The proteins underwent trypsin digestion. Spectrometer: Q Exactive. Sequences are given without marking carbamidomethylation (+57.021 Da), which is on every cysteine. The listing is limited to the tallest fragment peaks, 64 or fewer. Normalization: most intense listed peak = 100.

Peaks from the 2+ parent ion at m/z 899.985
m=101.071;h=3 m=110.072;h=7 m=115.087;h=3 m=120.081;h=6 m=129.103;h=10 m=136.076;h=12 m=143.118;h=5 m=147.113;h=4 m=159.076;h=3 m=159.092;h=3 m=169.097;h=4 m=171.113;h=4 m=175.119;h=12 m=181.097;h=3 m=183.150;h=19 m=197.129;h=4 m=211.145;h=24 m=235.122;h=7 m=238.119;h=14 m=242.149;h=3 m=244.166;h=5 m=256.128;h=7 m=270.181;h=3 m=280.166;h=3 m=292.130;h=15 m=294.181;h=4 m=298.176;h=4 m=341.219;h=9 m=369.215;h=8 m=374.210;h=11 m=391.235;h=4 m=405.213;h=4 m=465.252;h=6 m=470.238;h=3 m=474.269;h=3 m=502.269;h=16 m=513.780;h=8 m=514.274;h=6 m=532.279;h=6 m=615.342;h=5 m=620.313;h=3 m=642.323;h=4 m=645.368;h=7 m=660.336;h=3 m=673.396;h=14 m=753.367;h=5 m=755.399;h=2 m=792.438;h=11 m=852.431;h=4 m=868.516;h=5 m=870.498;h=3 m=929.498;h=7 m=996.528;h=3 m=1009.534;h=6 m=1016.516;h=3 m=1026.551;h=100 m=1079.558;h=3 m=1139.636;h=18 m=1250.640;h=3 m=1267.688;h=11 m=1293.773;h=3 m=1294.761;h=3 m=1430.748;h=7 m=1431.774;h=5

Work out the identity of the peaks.
175.119 y1 | 645.368 y6 | 792.438 y7 | 929.498 y8 | 465.252 y8^2 | 1026.551 y9 | 513.780 y9^2 | 1139.636 y10 | 1267.688 y11 | 1430.748 y12 | 159.076 b2 | 256.128 b3 | 369.215 b4 | 532.279 b5 | 660.336 b6 | 1009.534 y9-NH3 | 238.119 b3-H2O | 642.323 b6-H2O | 1250.640 b11-H2O | 341.219 a4 | 143.118 AV-CO internal | 171.113 AV internal | 183.150 PL-CO internal | 211.145 PL internal | 242.149 QL internal | 270.181 AVV internal | 280.166 SPL-H2O internal | 292.130 YQ internal | 298.176 SPL internal | 374.210 PLY internal | 405.213 LYQ internal | 502.269 PLYQ internal | 101.071 immonium Q | 110.072 immonium H | 120.081 immonium F | 136.076 immonium Y

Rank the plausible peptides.
- ASPLYQLPHFNSAVVR, confident, 99%

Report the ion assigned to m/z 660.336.
m/z 660.336 is assigned as b6, that is, the first 6 residues (ASPLYQ), charge 1+.